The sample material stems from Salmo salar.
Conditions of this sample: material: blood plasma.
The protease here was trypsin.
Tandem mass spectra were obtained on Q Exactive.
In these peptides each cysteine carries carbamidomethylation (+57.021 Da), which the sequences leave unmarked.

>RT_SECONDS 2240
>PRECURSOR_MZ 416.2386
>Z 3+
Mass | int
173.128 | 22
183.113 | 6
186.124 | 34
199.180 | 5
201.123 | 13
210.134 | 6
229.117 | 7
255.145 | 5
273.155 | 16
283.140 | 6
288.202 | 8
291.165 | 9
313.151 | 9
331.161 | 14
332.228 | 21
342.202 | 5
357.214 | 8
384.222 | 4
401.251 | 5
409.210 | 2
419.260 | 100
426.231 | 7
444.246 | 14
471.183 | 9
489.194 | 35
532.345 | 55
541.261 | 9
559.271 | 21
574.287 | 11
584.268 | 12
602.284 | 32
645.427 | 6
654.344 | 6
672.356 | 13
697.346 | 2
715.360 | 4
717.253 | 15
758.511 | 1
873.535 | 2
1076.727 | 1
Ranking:
1. [+43.0058]-DSKDLLLSGKK - 85%
Precursor mass error: +0.9 ppm | Bond coverage: 6 of 10 | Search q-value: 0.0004 | Residues the ladder does not order: D1-K3, G9-K11
Ions assigned:
332.228	y3
419.260	y4
210.134	y4²⁺
532.345	y5
645.427	y6
758.511	y7
873.535	y8
489.194	b4
715.360	b6
401.251	y4-H2O
471.183	b4-H2O
584.268	b5-H2O
697.346	b6-H2O
173.128	int(LS-CO)
183.113	int(LS-H2O)
186.124	int(GK)
201.123	int(LS)
229.117	int(DL)
255.145	int(SGK-H2O)
273.155	int(SGK)
313.151	int(SKD-H2O)
331.161	int(SKD)
342.202	int(DLL)
357.214	int(KDL)
444.246	int(SKDL)